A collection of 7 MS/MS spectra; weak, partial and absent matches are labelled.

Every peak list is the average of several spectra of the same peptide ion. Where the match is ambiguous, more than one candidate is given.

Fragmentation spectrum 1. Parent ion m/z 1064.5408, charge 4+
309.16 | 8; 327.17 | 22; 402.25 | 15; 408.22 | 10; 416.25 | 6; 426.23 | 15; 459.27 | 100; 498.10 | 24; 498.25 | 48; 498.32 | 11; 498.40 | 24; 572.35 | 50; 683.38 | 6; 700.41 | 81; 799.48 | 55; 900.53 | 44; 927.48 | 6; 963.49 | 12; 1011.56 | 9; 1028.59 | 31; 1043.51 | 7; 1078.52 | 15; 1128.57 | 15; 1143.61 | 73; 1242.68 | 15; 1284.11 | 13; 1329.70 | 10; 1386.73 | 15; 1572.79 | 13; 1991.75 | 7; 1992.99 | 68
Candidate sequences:
  TAALAAATTVN(deam)GGTVHFKGEVVNAAC(cam)AVDAGSVDQTVQLGQVR | 75%
  TAALAAATTVNGGTVHFKGEVVN(deam)AAC(cam)AVDAGSVDQTVQLGQVR | 15%
The peaks do not settle the modification site.
Assignments, taking the likeliest candidate:
402.25 → y3+
459.27 → y4+
572.35 → y5+
700.41 → y6+
799.48 → y7+
900.53 → y8+
1028.59 → y9+
1143.61 → y10+
1242.68 → y11+
1329.70 → y12+
1386.73 → y13+
1572.79 → y15+
683.38 → y6-NH3+
1011.56 → y9-NH3+

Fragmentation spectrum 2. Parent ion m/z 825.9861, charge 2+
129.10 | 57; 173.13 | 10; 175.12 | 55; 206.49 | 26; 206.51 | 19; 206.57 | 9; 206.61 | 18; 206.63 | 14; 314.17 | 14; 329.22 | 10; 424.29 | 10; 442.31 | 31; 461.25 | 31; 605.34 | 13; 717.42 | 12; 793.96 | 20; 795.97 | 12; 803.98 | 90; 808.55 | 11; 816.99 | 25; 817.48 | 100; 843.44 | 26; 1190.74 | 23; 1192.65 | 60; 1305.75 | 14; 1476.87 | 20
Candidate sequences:
  TVKLPLRGPVENTAR | 90%
Cleavages seen: 5 of 14; Residues the ladder does not order: T1-K3, P5-R7, G8-E11, N12-A14
Assignments:
175.12 → y1+
461.25 → y4+
843.44 → y8+
605.34 → y11++
329.22 → b3+
442.31 → b4+
808.55 → b7+
1190.74 → b11+
1476.87 → b14+
1192.65 → y11-NH3+
1305.75 → y12-NH3+
717.42 → y13-NH3++
424.29 → b4-H2O+
173.13 → a2+
816.99 → p-H2O++
817.48 → p-NH3++

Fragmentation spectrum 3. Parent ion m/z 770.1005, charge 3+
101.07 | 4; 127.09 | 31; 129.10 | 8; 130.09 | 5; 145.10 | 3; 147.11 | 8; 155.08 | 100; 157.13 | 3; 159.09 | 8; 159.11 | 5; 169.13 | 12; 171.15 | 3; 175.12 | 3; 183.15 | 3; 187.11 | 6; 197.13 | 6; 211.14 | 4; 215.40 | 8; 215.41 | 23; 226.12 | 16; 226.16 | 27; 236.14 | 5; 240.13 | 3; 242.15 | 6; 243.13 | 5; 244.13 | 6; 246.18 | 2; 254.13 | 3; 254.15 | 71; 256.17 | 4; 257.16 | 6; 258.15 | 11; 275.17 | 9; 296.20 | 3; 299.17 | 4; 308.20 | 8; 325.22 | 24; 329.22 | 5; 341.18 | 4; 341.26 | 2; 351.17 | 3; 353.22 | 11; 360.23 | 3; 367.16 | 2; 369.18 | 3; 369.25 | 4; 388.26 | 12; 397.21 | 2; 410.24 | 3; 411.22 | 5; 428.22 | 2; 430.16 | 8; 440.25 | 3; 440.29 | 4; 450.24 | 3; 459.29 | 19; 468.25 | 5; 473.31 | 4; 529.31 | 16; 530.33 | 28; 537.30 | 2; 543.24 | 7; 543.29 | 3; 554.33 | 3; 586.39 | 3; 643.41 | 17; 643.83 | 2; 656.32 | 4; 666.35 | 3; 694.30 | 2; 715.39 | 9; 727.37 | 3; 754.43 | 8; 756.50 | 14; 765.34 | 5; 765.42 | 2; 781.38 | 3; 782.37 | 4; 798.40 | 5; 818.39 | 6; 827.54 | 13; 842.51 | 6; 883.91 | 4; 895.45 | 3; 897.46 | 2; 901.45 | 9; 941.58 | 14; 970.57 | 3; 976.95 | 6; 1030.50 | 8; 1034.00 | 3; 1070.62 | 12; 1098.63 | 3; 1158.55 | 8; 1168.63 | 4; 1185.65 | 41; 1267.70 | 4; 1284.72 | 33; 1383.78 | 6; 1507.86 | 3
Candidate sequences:
  SVIETATVPLAQQQANALLNVK | 90%
Cleavages seen: 11 of 21; Residues the ladder does not order: S1-V2, I3-V8, P9-Q12, A15-N16
Assignments:
147.11 → y1+
246.18 → y2+
360.23 → y3+
473.31 → y4+
586.39 → y5+
329.22 → y6++
842.51 → y8+
970.57 → y9+
1098.63 → y10+
1507.86 → y14+
754.43 → y14++
187.11 → b2+
129.10 → y1-H2O+
130.09 → y1-NH3+
411.22 → b4-H2O+
159.11 → a2+
101.07 → imm Q

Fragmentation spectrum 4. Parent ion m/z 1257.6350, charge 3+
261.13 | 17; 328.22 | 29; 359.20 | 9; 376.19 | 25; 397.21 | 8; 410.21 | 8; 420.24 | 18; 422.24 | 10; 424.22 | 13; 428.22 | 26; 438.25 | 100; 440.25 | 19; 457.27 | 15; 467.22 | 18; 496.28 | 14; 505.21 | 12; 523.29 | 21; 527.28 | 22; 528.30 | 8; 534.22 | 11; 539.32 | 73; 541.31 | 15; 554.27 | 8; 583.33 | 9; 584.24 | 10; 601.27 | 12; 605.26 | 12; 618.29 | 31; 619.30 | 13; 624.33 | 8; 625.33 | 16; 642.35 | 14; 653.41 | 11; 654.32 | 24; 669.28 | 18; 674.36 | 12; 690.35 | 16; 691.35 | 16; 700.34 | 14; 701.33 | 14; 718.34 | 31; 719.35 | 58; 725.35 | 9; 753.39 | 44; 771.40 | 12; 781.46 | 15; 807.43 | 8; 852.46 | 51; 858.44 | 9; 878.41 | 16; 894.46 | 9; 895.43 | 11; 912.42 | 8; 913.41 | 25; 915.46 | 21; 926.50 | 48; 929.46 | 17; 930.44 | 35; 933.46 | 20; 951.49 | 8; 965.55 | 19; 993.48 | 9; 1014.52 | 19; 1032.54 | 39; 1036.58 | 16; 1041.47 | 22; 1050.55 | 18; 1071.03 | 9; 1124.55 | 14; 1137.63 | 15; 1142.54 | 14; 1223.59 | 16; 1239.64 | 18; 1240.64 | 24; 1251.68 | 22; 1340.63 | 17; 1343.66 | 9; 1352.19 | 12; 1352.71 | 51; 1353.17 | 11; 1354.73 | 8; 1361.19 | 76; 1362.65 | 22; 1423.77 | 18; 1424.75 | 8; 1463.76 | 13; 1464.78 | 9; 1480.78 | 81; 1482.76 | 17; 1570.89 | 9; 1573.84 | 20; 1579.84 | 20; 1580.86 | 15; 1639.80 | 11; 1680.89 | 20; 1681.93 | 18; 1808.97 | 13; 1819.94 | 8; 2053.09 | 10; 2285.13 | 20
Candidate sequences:
  TGTVSLTFSGVPSGPQSDMLQTVGATNTAIVVTDPHGK | 99%
Cleavages seen: 21 of 37; Residues the ladder does not order: T1-V4, S5-F8, P12-G14, P15-D18, M19-L20, T33-D34, P35-K38
Assignments:
438.25 → y4+
654.32 → y6+
753.39 → y7+
852.46 → y8+
965.55 → y9+
1036.58 → y10+
1137.63 → y11+
1251.68 → y12+
1352.71 → y13+
1423.77 → y14+
1480.78 → y15+
1579.84 → y16+
1680.89 → y17+
1808.97 → y18+
2053.09 → y20+
1240.64 → y24++
1361.19 → y27++
1482.76 → y30++
359.20 → b4+
807.43 → b8+
894.46 → b9+
951.49 → b10+
1050.55 → b11+
420.24 → y4-H2O+
1463.76 → y15-NH3+
1352.19 → y27-H2O++
428.22 → b5-H2O+
541.31 → b6-H2O+
642.35 → b7-H2O+
933.46 → b10-H2O+
1032.54 → b11-H2O+
467.22 → int PSGPQ
554.27 → int PSGPQS
1424.75 → y14+ isotope
1464.78 → y15-NH3+ isotope
1580.86 → y16+ isotope

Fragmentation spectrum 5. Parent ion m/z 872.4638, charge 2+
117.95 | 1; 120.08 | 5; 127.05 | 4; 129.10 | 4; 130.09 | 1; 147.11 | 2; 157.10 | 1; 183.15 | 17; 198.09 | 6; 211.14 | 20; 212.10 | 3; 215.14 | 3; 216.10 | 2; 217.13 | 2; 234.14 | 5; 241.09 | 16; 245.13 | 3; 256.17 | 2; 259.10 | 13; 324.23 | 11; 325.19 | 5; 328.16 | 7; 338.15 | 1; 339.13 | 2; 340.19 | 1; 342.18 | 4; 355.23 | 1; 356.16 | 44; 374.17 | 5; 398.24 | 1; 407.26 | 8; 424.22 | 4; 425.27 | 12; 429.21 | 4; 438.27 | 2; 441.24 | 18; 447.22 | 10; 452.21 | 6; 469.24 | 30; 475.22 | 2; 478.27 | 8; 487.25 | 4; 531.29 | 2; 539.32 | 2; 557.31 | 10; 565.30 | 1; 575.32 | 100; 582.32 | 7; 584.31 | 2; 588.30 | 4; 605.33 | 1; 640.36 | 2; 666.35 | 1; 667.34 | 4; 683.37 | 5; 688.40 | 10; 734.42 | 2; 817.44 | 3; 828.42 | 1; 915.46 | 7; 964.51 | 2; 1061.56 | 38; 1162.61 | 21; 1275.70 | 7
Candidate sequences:
  (ac)-TN(deam)PLLTPFELPPFSK | 99%
Cleavages seen: 10 of 14; Residues the ladder does not order: T1-L4, P12-F13
Assignments:
147.11 → y1+
234.14 → y2+
478.27 → y4+
575.32 → y5+
688.40 → y6+
817.44 → y7+
964.51 → y8+
1061.56 → y9+
531.29 → y9++
1162.61 → y10+
1275.70 → y11+
129.10 → y1-H2O+
130.09 → y1-NH3+
557.31 → y5-H2O+
734.42 → y13-H2O++
183.15 → int PL-CO
211.14 → int PL
215.14 → int LT
217.13 → int PF-CO
245.13 → int PF
324.23 → int PLL
340.19 → int ELP
342.18 → int PPF
356.16 → int PFE-H2O
374.17 → int PFE
425.27 → int PLLT
429.21 → int PPFS
475.22 → int TPFE
487.25 → int PFEL
584.31 → int PFELP
120.08 → imm F

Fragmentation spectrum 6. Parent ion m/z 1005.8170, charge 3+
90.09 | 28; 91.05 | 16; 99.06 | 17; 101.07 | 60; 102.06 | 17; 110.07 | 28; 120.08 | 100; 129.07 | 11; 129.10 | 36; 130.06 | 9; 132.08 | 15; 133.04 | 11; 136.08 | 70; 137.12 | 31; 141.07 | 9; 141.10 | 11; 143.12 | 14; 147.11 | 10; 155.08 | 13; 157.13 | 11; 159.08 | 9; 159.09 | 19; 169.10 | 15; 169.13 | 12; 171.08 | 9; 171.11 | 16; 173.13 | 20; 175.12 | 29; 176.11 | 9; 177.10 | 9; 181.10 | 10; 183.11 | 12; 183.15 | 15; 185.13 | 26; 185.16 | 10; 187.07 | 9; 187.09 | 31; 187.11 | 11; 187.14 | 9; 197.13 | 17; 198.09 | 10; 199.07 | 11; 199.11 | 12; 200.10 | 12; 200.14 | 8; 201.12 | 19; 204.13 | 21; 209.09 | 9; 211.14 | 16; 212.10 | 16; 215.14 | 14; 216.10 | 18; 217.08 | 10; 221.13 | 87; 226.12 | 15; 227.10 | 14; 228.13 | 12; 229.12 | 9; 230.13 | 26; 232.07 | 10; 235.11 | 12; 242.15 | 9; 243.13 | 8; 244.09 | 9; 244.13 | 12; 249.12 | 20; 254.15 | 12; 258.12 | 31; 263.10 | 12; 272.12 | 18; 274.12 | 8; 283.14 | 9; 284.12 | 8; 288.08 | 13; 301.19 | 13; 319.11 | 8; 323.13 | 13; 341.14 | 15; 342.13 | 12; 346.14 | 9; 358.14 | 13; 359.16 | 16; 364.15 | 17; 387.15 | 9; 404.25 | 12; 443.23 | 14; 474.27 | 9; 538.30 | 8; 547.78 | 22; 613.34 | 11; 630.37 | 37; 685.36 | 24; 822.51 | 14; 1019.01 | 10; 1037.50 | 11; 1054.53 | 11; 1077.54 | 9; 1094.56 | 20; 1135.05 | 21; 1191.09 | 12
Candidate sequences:
  TFDN(deam)GVIC(cam)ASEQSVVVVDSVYDAVRER | 90%
Cleavages seen: 8 of 26; Residues the ladder does not order: T1-F2, N4-V6, I7-C8, S10-D18, S19-D22, A23-E26
Assignments:
175.12 → y1+
630.37 → y5+
1094.56 → y9+
547.78 → y9++
1019.01 → y18++
1054.53 → y19++
1191.09 → y21++
249.12 → b2+
364.15 → b3+
443.23 → y3-NH3+
613.34 → y5-NH3+
1077.54 → y9-NH3+
346.14 → b3-H2O+
221.13 → a2+
272.12 → int N(deam)GV
288.08 → int DN(deam)G
319.11 → int C(cam)AS
387.15 → int DN(deam)GV
101.07 → imm Q
102.06 → imm E
120.08 → imm F
133.04 → imm C(cam)
136.08 → imm Y

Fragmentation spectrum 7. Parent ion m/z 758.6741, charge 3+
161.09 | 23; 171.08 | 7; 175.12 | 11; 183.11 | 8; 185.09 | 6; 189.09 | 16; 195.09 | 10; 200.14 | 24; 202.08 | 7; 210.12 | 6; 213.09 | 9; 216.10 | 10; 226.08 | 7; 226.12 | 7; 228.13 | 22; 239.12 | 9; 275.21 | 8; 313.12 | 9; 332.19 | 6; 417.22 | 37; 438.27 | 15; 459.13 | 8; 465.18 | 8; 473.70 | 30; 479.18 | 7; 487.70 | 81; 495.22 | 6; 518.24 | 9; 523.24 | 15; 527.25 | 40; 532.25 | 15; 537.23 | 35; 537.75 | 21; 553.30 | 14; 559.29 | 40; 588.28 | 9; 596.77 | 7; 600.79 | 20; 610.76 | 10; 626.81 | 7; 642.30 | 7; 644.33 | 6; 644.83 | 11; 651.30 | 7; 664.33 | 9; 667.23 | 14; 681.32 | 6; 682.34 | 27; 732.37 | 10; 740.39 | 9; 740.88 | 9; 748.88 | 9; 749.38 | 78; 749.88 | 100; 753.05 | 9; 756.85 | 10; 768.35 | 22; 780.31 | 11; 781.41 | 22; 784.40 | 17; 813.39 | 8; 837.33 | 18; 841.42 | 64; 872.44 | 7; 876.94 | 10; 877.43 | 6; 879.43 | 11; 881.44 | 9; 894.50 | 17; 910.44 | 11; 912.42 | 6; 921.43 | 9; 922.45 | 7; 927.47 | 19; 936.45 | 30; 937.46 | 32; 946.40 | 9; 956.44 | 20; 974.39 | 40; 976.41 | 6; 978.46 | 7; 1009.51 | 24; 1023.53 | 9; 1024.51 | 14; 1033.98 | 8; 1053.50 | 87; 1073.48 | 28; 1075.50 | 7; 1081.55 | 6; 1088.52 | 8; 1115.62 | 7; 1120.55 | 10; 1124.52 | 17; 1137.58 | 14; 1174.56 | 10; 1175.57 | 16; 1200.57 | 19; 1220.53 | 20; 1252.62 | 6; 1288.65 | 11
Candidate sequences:
  TSQNSELN(deam)N(deam)M(ox)QDLVEDYKK | 40%
  TSQN(deam)SELN(deam)NM(ox)QDLVEDYKK | 25%
  TSQN(deam)SELNN(deam)M(ox)QDLVEDYKK | 20%
  TSQ(deam)N(deam)SELNNM(ox)QDLVEDYKK | 5%
The peaks do not settle the modification site.
Assignments, taking the likeliest candidate:
275.21 → y2+
438.27 → y3+
553.30 → y4+
682.34 → y5+
781.41 → y6+
894.50 → y7+
1009.51 → y8+
1137.58 → y9+
189.09 → b2+
664.33 → y5-H2O+
1120.55 → y9-NH3+
171.08 → b2-H2O+
161.09 → a2+

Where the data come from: Sample organism: Escherichia coli. Method used for fragmentation: HCD.